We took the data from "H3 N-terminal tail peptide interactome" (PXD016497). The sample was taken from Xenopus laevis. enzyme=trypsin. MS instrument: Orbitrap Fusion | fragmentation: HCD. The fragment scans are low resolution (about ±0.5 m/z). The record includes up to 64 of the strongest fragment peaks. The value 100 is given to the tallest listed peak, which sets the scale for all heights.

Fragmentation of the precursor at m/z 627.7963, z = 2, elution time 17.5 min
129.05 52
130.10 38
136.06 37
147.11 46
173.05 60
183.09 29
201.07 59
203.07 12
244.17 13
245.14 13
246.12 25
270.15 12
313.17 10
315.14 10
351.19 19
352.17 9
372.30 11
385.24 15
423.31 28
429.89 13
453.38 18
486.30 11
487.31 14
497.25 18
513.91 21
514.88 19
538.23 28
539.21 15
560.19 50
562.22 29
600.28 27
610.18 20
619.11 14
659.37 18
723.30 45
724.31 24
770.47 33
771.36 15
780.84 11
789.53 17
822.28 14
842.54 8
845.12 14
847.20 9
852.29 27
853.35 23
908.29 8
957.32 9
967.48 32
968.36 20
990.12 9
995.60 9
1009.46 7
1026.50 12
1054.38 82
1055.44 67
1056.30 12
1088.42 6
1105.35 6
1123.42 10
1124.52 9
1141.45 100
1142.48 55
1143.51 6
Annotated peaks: 129.05 y1-H2O+, 136.06 imm Y, 147.11 y1+, 173.05 a2+, 183.09 b2-H2O+, 201.07 b2+, 270.15 b3-H2O+, 423.31 y3+, 538.23 y4+, 723.30 y6+, 724.31 y6+ isotope, 852.29 y7+, 967.48 y8+, 968.36 y8+ isotope, 1054.38 y9+, 1055.44 y9+ isotope, 1123.42 y10-H2O+, 1124.52 y10-H2O+ isotope, 1141.45 y10+, 1142.48 y10+ isotope
Ranking:
* ISSDEGQDYLK	confident, 99%
Mods: none; Formula: C53H83N13O22; Mass error: +0.4 ppm; Bond coverage: 8 of 10; Protein's organism: Xenopus laevis; Observed mass: 1253.578 Da; Stretches of unproven order: G6-Q7, Y9-L10